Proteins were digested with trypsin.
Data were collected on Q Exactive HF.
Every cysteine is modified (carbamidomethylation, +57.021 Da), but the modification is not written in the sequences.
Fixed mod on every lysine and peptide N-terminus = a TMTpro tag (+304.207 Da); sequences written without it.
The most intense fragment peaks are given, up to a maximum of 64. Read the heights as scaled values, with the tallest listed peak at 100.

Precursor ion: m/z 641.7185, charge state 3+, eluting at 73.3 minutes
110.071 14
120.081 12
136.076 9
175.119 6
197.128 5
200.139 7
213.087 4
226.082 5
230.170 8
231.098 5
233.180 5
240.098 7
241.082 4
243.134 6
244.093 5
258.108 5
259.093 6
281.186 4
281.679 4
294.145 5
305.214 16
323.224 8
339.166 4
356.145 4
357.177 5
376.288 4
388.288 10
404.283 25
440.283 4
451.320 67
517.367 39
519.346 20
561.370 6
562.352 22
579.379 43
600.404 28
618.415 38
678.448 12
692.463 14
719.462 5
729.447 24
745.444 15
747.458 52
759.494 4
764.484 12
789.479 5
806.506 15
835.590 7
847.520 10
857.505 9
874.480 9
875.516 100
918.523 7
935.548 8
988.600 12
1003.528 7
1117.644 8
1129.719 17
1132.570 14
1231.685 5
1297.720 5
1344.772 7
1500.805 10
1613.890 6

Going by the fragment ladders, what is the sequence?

The 3+ precursor at m/z 641.7185 corresponds to a neutral mass of 1922.134 Da.

Reading the y ions from the C-terminus, with water plus a proton (19.018) as the start:
y1 451.320: +432.302 = K(+304.21)
y2 579.379: +128.059 = Q
y3 692.463: +113.084 = L/I
y4 806.506: +114.043 = N
y5 935.548: +129.042 = E
Last y ion to whole peptide (MH+): 987.59 = a gap that this step does not resolve

For the b series, read from the N-terminus and start from a proton (1.007):
b1 404.283: +403.276 = V with the terminal +304.21
b2 517.367: +113.084 = L/I
b3 618.415: +101.048 = T
b4 747.458: +129.043 = E
b5 875.516: +128.058 = Q
b6 988.600: +113.084 = L/I
b7 1117.644: +129.044 = E
b8 1231.685: +114.041 = N
b9 1344.772: +113.087 = L/I
From the last b ion to the whole peptide (MH+ - H2O): 560.36 = possibly K(+304.21) + Q

The spectrum matches VLTEQIENLQK, whose calculated mass is 1922.133 Da. Note that the steps do not separate L from I.

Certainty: secure
Peaks accounted for: int(TE-H2O) at 213.087; int(EN-H2O) at 226.082; int(TE) at 231.098; int(EQ-H2O) at 240.098; int(IE) at 243.134; int(EN) at 244.093; int(EQ) at 258.108; y(2)-NH3^2 at 281.679; cleaved tag at 305.214; int(IEN-H2O) at 339.166; int(IEN) at 357.177; a(1) at 376.288; b(1) at 404.283; y(1) at 451.320; b(2) at 517.367; y(2)-H2O at 561.370; y(2)-NH3 at 562.352; y(2) at 579.379; b(3)-H2O at 600.404; b(3) at 618.415; y(3) at 692.463; a(4) at 719.462; b(4)-H2O at 729.447; b(4) at 747.458; y(4)-NH3 at 789.479; y(4) at 806.506; a(5) at 847.520; b(5)-H2O at 857.505; b(5) at 875.516; y(5)-NH3 at 918.523; y(5) at 935.548; b(6) at 988.600; b(7) at 1117.644; b(8) at 1231.685; b(9) at 1344.772
Another precursor seems to contribute: LTPEEEEILNK, charge 3, m/z 641.70; its peaks: b(2) at 519.346; y(3) at 678.448; b(4) at 745.444; b(5) at 874.480; b(6) at 1003.528; b(7) at 1132.570